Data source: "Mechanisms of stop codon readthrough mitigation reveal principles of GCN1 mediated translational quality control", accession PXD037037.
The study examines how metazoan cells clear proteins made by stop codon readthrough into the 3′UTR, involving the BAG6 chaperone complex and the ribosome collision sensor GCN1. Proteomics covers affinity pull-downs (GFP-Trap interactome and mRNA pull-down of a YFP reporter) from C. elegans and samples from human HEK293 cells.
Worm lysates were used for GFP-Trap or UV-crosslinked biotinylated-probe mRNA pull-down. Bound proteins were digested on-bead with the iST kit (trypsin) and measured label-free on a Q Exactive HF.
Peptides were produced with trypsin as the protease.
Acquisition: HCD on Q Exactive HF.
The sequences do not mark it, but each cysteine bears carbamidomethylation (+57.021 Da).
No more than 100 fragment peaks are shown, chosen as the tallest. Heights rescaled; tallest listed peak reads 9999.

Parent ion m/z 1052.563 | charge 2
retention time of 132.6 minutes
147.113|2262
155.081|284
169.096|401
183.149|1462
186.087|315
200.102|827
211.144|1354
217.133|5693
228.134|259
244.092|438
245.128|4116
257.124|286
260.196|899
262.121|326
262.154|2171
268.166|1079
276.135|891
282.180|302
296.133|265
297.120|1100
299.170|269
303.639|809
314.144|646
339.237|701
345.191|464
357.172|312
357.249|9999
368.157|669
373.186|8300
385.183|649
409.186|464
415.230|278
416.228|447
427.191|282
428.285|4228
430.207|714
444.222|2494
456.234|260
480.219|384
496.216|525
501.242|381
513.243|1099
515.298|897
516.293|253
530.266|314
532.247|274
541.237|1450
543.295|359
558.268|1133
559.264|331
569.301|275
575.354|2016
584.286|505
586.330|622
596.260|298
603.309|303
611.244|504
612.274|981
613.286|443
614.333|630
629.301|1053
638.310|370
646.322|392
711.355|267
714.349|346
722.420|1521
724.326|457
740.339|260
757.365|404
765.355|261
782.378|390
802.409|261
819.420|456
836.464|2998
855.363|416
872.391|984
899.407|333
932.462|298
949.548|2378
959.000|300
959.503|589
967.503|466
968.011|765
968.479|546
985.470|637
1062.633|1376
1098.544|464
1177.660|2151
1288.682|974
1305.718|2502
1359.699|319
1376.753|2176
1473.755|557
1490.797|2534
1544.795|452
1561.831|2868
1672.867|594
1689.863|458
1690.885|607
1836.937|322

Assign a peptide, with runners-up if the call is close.
* GLPFQANAQDIINFFAPLK: 0.99

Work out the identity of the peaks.
357.249 → y(3)
373.186 → internal-PFQ
217.133 → internal-PF-CO
428.285 → y(4)
245.128 → internal-PF
836.464 → y(7)
1561.831 → y(14)
1490.797 → y(13)
1305.718 → y(11)
444.222 → internal-PFQA
949.548 → y(8)
147.113 → y(1)
1376.753 → y(12)
1177.660 → y(10)
575.354 → y(5)
722.420 → y(6)
183.149 → internal-LP-CO
1062.633 → y(9)
211.144 → internal-LP
558.268 → internal-PFQAN
268.166 → b(3)
629.301 → internal-PFQANA
1288.682 → y(11)-NH3
260.196 → y(2)
515.298 → a(5)
276.135 → internal-FQ
200.102 → internal-QA
968.011 → y(17)++ 13C
339.237 → y(3)-H2O
385.183 → internal-QANA
314.144 → internal-QAN
614.333 → b(6)
586.330 → a(6)
1672.867 → y(15)-NH3
959.503 → y(17)-NH3++ 13C
967.503 → y(17)++
409.186 → internal-NFF
1544.795 → y(14)-NH3
244.092 → internal-QD
169.096 → internal-AP
782.378 → b(8)-NH3
480.219 → internal-NFFA
543.295 → b(5)
186.087 → internal-AN
282.180 → internal-APL
959.000 → y(17)-NH3++
257.124 → internal-ANA
415.230 → b(4)
228.134 → internal-IN

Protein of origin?
G-rich sequence factor 1 (GRSF1, Q12849, Homo sapiens), residues 407 to 425.

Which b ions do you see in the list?
b3, b4, b5 and b6.

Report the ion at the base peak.
The peak at m/z 357.249 belongs to y(3), i.e. the last 3 residues (PLK), charge 1+.